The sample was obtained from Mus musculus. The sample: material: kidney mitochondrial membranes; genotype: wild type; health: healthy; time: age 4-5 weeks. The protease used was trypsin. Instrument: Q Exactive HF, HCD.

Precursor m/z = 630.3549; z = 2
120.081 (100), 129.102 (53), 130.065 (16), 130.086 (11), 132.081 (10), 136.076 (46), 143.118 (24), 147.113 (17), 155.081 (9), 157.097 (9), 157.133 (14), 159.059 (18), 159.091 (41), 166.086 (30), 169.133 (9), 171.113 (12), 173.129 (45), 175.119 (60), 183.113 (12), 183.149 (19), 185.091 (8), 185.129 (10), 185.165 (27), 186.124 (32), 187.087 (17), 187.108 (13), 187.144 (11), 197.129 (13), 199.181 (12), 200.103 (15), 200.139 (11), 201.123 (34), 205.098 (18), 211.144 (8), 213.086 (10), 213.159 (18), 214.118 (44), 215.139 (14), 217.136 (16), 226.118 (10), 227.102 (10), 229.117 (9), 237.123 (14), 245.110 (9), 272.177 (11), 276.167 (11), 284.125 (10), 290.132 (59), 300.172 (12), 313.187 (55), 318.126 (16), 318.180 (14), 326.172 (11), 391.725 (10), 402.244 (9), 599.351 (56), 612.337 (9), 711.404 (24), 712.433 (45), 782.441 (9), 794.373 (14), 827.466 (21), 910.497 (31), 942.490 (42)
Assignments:
m/z 120.08: imm. F
m/z 910.50: b9
m/z 166.09: y1
m/z 711.40: b7
m/z 237.12: y2
m/z 391.73: b8^2
m/z 782.44: b8
m/z 612.34: b6
Sequence: KLSPDAVAQLAF
Chance of being right: 80%
Also possible: none